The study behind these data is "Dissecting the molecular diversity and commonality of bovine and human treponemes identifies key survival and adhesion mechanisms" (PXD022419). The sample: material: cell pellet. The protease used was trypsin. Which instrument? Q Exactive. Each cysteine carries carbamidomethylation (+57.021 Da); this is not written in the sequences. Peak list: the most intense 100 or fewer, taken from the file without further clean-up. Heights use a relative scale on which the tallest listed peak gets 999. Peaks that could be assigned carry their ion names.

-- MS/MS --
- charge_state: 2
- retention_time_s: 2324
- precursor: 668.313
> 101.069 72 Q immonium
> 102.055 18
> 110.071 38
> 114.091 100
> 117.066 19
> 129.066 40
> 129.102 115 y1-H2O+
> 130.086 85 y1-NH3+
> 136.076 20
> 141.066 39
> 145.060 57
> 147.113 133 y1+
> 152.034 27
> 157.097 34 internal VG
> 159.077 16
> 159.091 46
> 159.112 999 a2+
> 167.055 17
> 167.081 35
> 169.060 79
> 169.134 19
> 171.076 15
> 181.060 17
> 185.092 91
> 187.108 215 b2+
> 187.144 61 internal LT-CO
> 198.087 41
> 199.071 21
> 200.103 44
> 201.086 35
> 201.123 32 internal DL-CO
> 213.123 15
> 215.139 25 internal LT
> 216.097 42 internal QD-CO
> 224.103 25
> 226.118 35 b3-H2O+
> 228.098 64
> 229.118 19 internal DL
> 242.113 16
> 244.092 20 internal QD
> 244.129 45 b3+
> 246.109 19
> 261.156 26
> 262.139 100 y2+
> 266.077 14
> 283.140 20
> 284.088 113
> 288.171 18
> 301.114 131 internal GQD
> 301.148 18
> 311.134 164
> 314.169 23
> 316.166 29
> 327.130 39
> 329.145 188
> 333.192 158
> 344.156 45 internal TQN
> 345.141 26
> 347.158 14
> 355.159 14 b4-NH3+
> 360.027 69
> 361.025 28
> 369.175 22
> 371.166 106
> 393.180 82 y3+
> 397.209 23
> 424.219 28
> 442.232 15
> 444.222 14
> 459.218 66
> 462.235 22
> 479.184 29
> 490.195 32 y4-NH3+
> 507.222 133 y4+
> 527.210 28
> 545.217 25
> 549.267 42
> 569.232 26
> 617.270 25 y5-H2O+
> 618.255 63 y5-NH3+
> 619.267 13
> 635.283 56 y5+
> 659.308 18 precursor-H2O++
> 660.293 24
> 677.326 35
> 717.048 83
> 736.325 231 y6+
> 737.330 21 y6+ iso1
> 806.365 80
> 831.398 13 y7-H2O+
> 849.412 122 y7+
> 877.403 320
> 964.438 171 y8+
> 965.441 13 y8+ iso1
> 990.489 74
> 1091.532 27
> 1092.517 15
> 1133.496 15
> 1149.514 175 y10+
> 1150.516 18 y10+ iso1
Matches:
1) SVGQDLTQNMDK [0.99]
Theoretical neutral mass: 1334.6136 Da
Intensity explained: 53%
Cleavages seen: 10 of 11
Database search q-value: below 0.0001
Source protein: Methyl-accepting chemotaxis protein (HMPREF9195_00846, A0AA87NRC0)
Residues the ladder does not order: S1-V2
Looks chimeric with: SGTTIAEQSEWK, 2+, precursor 668.82. Ions: b2+ = 145.060; b3+ = 246.109; y2+ = 333.192; b4+ = 347.158; y3+ = 462.235; y4+ = 549.267; y5+ = 677.326; y6+ = 806.365; y7+ = 877.403; y8+ = 990.489; y9+ = 1091.532